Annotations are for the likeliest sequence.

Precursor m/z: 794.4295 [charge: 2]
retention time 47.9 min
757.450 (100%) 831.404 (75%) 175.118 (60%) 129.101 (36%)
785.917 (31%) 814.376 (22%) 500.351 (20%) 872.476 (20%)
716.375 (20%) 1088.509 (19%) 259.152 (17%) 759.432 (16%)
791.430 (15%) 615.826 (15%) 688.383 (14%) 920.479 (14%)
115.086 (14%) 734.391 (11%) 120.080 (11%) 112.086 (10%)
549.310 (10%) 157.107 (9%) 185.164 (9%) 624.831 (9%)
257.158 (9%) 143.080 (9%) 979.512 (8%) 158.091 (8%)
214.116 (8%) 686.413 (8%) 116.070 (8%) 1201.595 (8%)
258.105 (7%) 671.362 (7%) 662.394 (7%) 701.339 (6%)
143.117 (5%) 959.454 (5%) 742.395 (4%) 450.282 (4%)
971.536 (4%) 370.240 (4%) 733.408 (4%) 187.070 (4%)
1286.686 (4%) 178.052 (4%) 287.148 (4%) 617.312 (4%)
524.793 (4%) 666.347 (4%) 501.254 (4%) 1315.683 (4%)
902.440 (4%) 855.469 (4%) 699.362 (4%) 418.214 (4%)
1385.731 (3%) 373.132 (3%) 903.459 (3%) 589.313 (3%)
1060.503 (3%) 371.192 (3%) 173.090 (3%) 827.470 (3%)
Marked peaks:
  112.086 imm(R-NH3)
  120.080 imm(F)
  157.107 y1-H2O
  158.091 y1-NH3
  175.118 y1
  187.070 int(N(+0.98)A)
  257.158 y2-NH3
  258.105 int(AGE)
  287.148 b2-NH3
  370.240 y3-NH3
  371.192 int(AGEI)
  373.132 int(N(+0.98)AGE)
  418.214 b4
  500.351 y4
  589.313 a6
  617.312 b6
  686.413 y6
  688.383 a7
  716.375 b7
  757.450 y7
  785.917 parent-NH3^2
  814.376 b8-NH3
  831.404 b8
  872.476 y8
  902.440 b9
  959.454 b10
  971.536 y9
  1060.503 a11
  1088.509 b11
  1201.595 b12
Leading candidate: RFGGQAVN(+0.98)AGEILVR
ID confidence: 0.99
Chemical formula: C69H114N22O21 | Mass error: -5.3 ppm | Share of listed intensity explained: 64% | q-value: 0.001 | Protein's organism: Streptomyces coelicolor | Neutral mass: 1586.844 Da | Stretches of unproven order: R1-G4, Q5-A6, L13-V14

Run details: Origin (species): Streptomyces coelicolor A3(2). Sample conditions: strain: A3(2); material: 70S ribosome fraction; genotype: wblC deletion mutant; treatment: tetracycline; dose: 0.25 µg/ml; time: 2 h. Digested with trypsin. The instrument in this experiment was Q Exactive; ions were fragmented by HCD.